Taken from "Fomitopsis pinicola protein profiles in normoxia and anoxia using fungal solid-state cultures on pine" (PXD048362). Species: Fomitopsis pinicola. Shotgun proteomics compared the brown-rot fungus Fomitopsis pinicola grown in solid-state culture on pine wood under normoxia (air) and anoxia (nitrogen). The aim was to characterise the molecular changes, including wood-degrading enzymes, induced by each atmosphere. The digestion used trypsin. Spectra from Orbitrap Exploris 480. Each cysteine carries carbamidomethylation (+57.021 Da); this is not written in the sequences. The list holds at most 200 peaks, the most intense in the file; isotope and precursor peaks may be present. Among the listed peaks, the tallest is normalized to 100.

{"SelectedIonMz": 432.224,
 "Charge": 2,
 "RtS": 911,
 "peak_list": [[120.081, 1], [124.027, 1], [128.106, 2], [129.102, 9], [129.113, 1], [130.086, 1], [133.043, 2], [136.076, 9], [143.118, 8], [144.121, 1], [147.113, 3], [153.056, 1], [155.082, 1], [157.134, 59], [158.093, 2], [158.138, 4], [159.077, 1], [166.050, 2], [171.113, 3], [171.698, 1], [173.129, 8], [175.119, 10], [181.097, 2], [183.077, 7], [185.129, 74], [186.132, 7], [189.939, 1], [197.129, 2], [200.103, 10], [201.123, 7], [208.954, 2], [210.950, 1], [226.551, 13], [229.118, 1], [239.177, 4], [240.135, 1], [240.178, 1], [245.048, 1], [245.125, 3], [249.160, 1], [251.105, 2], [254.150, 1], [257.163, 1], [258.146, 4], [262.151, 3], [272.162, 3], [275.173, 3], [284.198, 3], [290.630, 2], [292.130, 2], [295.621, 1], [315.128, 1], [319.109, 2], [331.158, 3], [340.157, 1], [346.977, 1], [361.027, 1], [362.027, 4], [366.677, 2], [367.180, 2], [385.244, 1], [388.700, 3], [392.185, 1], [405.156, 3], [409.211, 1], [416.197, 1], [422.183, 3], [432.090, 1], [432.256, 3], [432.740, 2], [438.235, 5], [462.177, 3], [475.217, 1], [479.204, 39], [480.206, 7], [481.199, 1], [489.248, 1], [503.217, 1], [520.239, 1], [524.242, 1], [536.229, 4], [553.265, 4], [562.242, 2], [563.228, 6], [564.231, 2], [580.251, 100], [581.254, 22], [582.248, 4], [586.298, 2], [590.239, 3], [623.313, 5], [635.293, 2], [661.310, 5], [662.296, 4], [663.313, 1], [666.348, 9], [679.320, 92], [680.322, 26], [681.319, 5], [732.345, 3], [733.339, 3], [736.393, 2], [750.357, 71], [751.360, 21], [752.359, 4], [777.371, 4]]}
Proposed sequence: IAVTGCSR
Assignment confidence: 99%
Modifications: only the fixed ones
Chemical formula: C34H62N12O12S
Calculated mass: 862.4331 Da
Intensity explained: 79%
Order taken from the database: none
Peak annotations:
m/z 129.113: Imm-R
m/z 133.043: Imm-C(cam)
m/z 143.118: internal-AV-CO
m/z 144.121: internal-AV-CO isotope
m/z 157.134: a2
m/z 158.093: y1-NH3
m/z 158.138: a2 isotope
m/z 159.077: internal-TG
m/z 171.113: internal-AV
m/z 173.129: internal-VT-CO
m/z 175.119: y1
m/z 185.129: b2
m/z 186.132: b2 isotope
m/z 201.123: internal-VT
m/z 240.135: internal-VTG-H2O
m/z 245.125: y2-NH3
m/z 254.150: internal-AVT-H2O
m/z 258.146: internal-VTG
m/z 262.151: y2
m/z 272.162: internal-AVT
m/z 284.198: b3
m/z 290.630: y5++
m/z 319.109: internal-TGC
m/z 331.158: y6-H2O++
m/z 366.677: y7-H2O++
m/z 367.180: y7-H2O++ isotope
m/z 385.244: b4
m/z 405.156: y3-NH3
m/z 422.183: y3
m/z 462.177: y4-NH3
m/z 479.204: y4
m/z 480.206: y4 isotope
m/z 562.242: y5-H2O
m/z 563.228: y5-NH3
m/z 564.231: y5-NH3 isotope
m/z 580.251: y5
m/z 581.254: y5 isotope
m/z 661.310: y6-H2O
m/z 662.296: y6-NH3
m/z 679.320: y6
m/z 680.322: y6 isotope
m/z 732.345: y7-H2O
m/z 750.357: y7
m/z 751.360: y7 isotope
m/z 752.359: y7 2nd isotope